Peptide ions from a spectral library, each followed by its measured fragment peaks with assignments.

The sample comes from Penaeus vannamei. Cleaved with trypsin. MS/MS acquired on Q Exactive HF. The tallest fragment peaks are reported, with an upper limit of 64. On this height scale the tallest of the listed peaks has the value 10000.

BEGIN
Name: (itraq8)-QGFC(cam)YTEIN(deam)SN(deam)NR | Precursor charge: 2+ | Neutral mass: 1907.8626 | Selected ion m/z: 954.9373
110.0712/490 112.0868/340(Imm-R-NH3)
139.0862/411 141.0932/780
143.1004/451 145.0997/633
147.1097/588 149.1162/335
158.0798/324 158.0927/394(y1-NH3)
159.1040/275 160.0877/258
163.1111/406 168.9612/219
175.1184/1589(y1) 201.1818/950
203.1822/647 205.1899/732
219.1900/658 221.1943/530
223.2003/347 231.0972/223(int TE)
253.0798/321 255.1089/290
272.1341/1724(y2-NH3) 289.1609/10000(y2)
301.4119/281 305.2071/629
315.1406/274 322.2346/263
358.1813/430 364.2867/356
386.1776/415(y3-H2O) 387.1643/255(y3-NH3)
404.1861/393(y3) 405.2721/334(a1)
433.2654/2405(b1) 434.2567/671
490.2242/262 490.2905/464(b2)
491.2176/2734(y4) 604.3545/518
606.2488/371(y5) 609.3604/492(a3)
637.3506/431(b3) 719.3295/648(y6)
727.2205/294 728.2168/1925
767.4173/483 797.3872/430(b4)
924.4740/874 932.4448/240
936.4998/299 937.4824/417
945.9330/217(parent-H2O++) 949.4290/253(y8)
1190.5415/413(b7) 1191.5293/228
1418.6565/296(b9) 1419.6150/347
1476.6042/562(y12) 1587.6344/413
1604.6776/716 1605.6558/504
END
ID confidence: 99%

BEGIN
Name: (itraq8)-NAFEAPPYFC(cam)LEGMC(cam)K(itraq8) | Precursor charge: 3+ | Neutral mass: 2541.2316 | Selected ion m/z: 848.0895
101.0710/1839 110.0713/10000
133.0430/1513(Imm-C(cam)) 136.0755/5099(Imm-Y)
139.0863/1887 141.0926/3725
143.1008/2531 145.0988/3580
145.1099/1284 147.1095/3267
149.1164/1917 157.0961/1827
158.0806/1782 159.0911/2420
159.1040/1314 163.1108/1959
166.0609/4771 169.0968/1351
175.1188/7426 185.0921/2218
201.1224/1333 201.1810/6089
203.1830/4712 205.1900/2763
209.1392/1600 219.1920/5449
220.1070/2788 221.1937/4440
223.2007/2447 229.1178/1441
237.1344/8342 253.0785/4873
255.0860/1739 290.1458/1367
305.2070/4465 323.2170/3988
330.1809/1263 358.1751/1674
365.1920/2365 371.1932/1303
418.2920/5142 451.3140/7550(y1)
490.2871/1463(b2) 516.3099/1359
611.3500/2197(y2) 615.3806/1327
637.3626/1300(b3) 766.3970/3077(b4)
799.4064/3175(y4) 835.4312/2515
837.4376/9047(b5) 880.4977/2969
928.4443/1725(y5) 1061.5397/1301
1062.5419/1455 1123.5847/1549
1124.5844/1635 1222.6388/1469
1223.6547/1662 1276.6210/1279
1277.6329/1535 1389.7106/1392
1390.7430/1683 1391.7059/1279
END
ID confidence: 99%

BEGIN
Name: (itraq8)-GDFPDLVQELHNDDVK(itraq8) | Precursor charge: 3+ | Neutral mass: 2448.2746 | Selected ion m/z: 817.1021
101.0710/1372(Imm-Q) 102.0551/1206(Imm-E)
110.0714/10000(Imm-H) 136.0756/4296
139.0864/1299 141.0930/3968
143.1009/1047 145.0990/1611
147.1097/4522 149.1160/1515
156.0767/1884 157.0970/1582
158.0809/1298 159.0917/1545
159.1037/1997 160.0871/1576
163.1110/1463 175.1194/2037
183.1495/1163 199.1075/1107
201.1821/3118 203.1831/6855
205.1904/1990 213.0872/1428
219.1923/3328 221.1939/5859
223.2009/1815 227.1021/2829
244.1293/2135 247.9979/1266
253.0789/7671 258.1088/1272
262.0862/1169 278.1163/1120
279.1341/1105 305.2065/2768
322.0988/1336 323.2177/1666
326.1695/1230(int PDL) 333.1566/1384
362.2266/1163(b1) 421.1682/1135
435.2411/1463 451.3127/6571(y1)
475.2460/1029 477.2540/5249(b2)
516.2712/3054(y6++) 550.3807/2309(y2)
571.2906/2953 624.3218/2494(b3)
628.2313/1256 665.4113/1271(y3)
780.4299/1105(y4) 836.4031/4316(b5)
894.4806/2595(y5) 895.4622/1008
949.4880/3272(b6) 951.4620/1106
1004.5196/1261 1031.5435/1823(y6)
1048.5503/2413(b7) 1073.5482/1573
1144.6034/1024(y7) 1305.6522/1471(b9)
END
ID confidence: 99%